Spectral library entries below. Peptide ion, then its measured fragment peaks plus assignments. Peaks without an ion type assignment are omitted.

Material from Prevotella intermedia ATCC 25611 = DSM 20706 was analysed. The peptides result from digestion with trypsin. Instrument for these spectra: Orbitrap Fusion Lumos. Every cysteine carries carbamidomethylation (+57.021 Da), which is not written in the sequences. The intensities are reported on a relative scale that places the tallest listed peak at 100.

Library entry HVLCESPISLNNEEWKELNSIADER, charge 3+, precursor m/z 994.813
(110.071 40%) <Imm-H>;(159.091 15%) <Imm-W>;(175.119 21%) <y1>;(209.139 100%) <a2>;(237.135 88%) <b2>;(274.122 7%) <internal LC>
(280.166 6%) <internal SPI-H2O>;(298.176 8%) <internal SPI>;(304.162 88%) <y2>;(332.208 37%) <b3-H2O>;(350.218 15%) <b3>;(377.113 10%) <internal CES>
(419.190 8%) <y3>;(490.227 10%) <y4>;(587.807 5%) <y10++>;(603.311 8%) <y5>;(639.292 15%) <b5>;(690.344 15%) <y6>
(708.314 9%) <b6-H2O>;(726.324 28%) <b6>;(787.364 7%) <y7-NH3>;(804.386 28%) <y7>;(908.469 5%) <a8>;(917.470 38%) <y8>
(923.935 5%) <y15++>;(936.461 20%) <b8>;(1005.484 9%) <b9-H2O>;(1023.490 12%) <b9>;(1024.488 17%) <b17-H2O++>;(1028.500 6%) <y9-H2O>
(1046.512 65%) <y9>;(1129.059 19%) <y19++>;(1129.561 34%) <y19++ isotope>;(1136.578 5%) <b10>;(1172.574 8%) <y20++>;(1173.077 15%) <y20++ isotope>
(1174.607 39%) <y10>;(1317.111 7%) <y22++>;(1360.688 33%) <y11>;(1364.653 8%) <b12>;(1365.651 9%) <b12 isotope>;(1373.652 19%) <y23++>
(1489.726 13%) <y12>;(1605.729 6%) <b14-NH3>;(1618.762 10%) <y13>;(1622.744 11%) <b14>;(1732.815 6%) <y14>;(1846.856 8%) <y15>
(1847.860 11%) <y15 isotope>;(1959.951 5%) <y16>
P(correct): 0.99

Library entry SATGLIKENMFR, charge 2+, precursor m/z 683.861
(120.080 9%) <Imm-F>;(131.081 21%) <a2>;(159.076 24%) <b2>;(175.118 24%) <y1>;(242.186 7%) <internal IK>;(260.124 8%) <b3>
(272.160 17%) <internal TGL>;(299.134 32%) <b4-H2O>;(317.145 24%) <b4>;(402.234 20%) <a5>;(412.218 22%) <b5-H2O>;(412.707 6%) <y6++>
(430.229 22%) <b5>;(554.302 21%) <y9++>;(554.804 24%) <y9++ isotope>;(567.270 27%) <y4>;(595.821 7%) <y10-H2O++>;(596.318 11%) <y10-NH3++>
(604.825 33%) <y10++>;(605.328 42%) <y10++ isotope>;(640.343 8%) <y11++>;(674.853 9%) <precursor-H2O++>;(696.313 42%) <y5>;(807.381 6%) <y6-NH3>
(824.407 100%) <y6>;(937.491 66%) <y7>;(1050.575 11%) <y8>;(1107.596 25%) <y9>;(1108.598 33%) <y9 isotope>;(1208.643 11%) <y10>
P(correct): 0.99